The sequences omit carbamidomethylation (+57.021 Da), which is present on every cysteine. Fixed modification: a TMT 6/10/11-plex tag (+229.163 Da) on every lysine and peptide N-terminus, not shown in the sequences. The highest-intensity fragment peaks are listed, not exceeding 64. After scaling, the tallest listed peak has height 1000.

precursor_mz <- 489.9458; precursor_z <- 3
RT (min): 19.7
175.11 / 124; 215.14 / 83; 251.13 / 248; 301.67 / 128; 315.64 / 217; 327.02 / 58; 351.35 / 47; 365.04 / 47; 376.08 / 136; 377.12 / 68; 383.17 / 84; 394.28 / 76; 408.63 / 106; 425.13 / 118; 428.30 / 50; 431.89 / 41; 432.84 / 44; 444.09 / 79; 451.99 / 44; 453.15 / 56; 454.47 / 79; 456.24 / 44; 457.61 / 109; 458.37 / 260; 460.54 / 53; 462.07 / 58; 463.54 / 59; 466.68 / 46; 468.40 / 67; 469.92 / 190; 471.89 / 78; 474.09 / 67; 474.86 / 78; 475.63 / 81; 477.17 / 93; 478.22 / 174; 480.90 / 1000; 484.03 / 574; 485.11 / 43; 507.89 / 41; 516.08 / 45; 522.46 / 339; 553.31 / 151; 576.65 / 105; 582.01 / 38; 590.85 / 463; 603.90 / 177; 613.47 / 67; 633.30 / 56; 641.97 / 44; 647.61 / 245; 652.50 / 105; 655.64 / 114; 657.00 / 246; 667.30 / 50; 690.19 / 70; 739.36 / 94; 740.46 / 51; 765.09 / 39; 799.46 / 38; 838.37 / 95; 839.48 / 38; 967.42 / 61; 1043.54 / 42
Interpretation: RDEVSVQHIR
Conf.: 99%
Also possible: -
Mass error: -0.1 ppm; Explained intensity: 35%; From protein: Tetratricopeptide repeat protein 19, mitochondrial (Ttc19, Q8CC21); Organism: Mus musculus; Neutral mass: 1466.816 Da
Matched peaks: 175.11 (y(1)) | 251.13 (b(2)^2+) | 315.64 (b(3)^2+) | 408.63 (b(5)^2+) | 425.13 (y(3)) | 458.37 (b(6)^2+) | 522.46 (b(7)^2+) | 553.31 (y(4)) | 590.85 (b(8)^2+) | 647.61 (b(9)^2+) | 652.50 (y(5)) | 739.36 (y(6)) | 740.46 (y(6) iso1) | 838.37 (y(7)) | 839.48 (y(7) iso1) | 967.42 (y(8)) | 1043.54 (b(7))

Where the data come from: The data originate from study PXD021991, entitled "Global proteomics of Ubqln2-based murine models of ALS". Species listed for the study: Homo sapiens and Mus musculus. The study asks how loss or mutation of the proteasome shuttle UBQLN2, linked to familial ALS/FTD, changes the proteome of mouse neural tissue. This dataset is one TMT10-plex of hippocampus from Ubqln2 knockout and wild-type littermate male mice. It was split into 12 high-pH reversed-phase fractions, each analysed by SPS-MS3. Sample conditions: material: hippocampus; tmt channels: Ubqln2 knockout and wild type littermates mixed; method: TMT10-plex SPS-MS3, Orbitrap Fusion; fraction: 7. The digestion used trypsin. Fragmentation was done with CID. Fragment tolerance: 0.5 m/z.